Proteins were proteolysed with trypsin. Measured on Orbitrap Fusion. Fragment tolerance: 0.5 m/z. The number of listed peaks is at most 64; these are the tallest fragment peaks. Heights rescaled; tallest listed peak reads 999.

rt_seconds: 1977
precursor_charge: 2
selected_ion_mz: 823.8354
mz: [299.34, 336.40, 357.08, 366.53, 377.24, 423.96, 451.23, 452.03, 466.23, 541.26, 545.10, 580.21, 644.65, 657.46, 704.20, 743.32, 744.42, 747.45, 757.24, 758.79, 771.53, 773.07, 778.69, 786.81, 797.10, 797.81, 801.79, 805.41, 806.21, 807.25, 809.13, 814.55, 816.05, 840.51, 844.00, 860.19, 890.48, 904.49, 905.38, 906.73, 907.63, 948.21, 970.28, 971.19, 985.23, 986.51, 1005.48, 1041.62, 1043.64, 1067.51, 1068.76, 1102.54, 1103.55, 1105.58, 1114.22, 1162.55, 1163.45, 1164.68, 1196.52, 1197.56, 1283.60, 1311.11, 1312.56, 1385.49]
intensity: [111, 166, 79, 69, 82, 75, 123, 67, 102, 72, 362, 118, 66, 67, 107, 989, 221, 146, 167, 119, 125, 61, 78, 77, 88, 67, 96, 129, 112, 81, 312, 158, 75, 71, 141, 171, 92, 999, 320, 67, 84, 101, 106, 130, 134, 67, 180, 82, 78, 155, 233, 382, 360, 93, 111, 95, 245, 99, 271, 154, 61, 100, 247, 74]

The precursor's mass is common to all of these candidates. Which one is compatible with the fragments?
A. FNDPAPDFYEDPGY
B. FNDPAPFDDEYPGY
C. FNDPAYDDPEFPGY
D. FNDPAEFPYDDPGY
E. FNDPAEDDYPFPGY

Select A (FNDPAPDFYEDPGY). A count of matched b and y ions gives 15 for A, 9 for B, 7 for C, 8 for D and 11 for E.

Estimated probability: 0.99
Labelled peaks: 377.24 = b3; 451.23 = y4; 545.10 = b5; 580.21 = y5; 743.32 = y6; 744.42 = y6 isotope; 757.24 = b7; 890.48 = y7; 904.49 = b8; 905.38 = b8 isotope; 1005.48 = y8; 1067.51 = b9; 1102.54 = y9; 1196.52 = b10; 1197.56 = b10 isotope; 1283.60 = a11; 1385.49 = y12